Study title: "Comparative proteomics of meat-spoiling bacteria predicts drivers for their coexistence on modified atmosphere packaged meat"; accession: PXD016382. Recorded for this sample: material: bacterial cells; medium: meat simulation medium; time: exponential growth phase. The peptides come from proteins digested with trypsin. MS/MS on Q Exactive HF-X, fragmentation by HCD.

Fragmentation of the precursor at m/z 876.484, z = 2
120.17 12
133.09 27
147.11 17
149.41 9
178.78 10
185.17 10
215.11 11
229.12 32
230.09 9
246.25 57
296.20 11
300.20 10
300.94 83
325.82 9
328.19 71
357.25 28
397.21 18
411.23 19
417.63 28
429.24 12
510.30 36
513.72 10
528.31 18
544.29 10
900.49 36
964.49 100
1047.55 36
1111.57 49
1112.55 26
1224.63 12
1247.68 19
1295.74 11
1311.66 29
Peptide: IDVLSLFPDM(ox)FTPLK (99%)
Calculated monoisotopic mass: 1750.9215 Da
Explained intensity: 53%
Bond coverage: 8 of 14
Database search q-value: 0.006
Stretches of unproven order: I1-D2, P8-T12, P13-L14
Peak labels: 147.11 = y(1); 357.25 = y(3); 964.49 = y(8); 1111.57 = y(9); 1224.63 = y(10); 1311.66 = y(11); 229.12 = b(2); 328.19 = b(3); 528.31 = b(5); 900.49 = y(8)-CH4SO; 1247.68 = y(11)-CH4SO; 510.30 = b(5)-H2O; 300.20 = a(3); 215.11 = DV internal